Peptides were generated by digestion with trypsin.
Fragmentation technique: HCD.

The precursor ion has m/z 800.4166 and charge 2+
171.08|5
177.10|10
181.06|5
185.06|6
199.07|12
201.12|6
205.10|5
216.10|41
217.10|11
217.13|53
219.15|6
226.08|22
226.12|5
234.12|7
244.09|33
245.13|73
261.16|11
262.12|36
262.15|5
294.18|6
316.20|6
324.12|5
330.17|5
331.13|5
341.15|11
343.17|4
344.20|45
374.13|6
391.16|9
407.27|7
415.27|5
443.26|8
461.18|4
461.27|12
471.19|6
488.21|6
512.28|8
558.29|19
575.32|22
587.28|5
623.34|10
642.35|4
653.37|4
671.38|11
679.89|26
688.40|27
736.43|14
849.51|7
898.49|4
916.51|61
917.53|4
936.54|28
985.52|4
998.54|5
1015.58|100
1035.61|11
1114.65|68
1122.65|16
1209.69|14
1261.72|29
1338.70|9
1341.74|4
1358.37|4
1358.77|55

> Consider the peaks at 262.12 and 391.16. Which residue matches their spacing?
The separation is 129.04, consistent with glutamate (E) at residue mass 129.04.

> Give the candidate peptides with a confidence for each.
FNESSVSILSELFK
Conf.: very strong

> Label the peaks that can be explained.
234.12 a2
262.12 b2
294.18 y2
374.13 b3-NH3
391.16 b3
407.27 y3
623.34 y5
736.43 y6
849.51 y7
936.54 y8
1035.61 y9
1122.65 y10
1209.69 y11
1338.70 y12

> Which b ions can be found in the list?
b2 and b3.

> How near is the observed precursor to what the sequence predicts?
The calculated m/z comes out at 800.4169, for an error of -0.3 ppm.

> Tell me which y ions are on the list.
y2, y3, y5, y6, y7, y8, y9, y10, y11 and y12.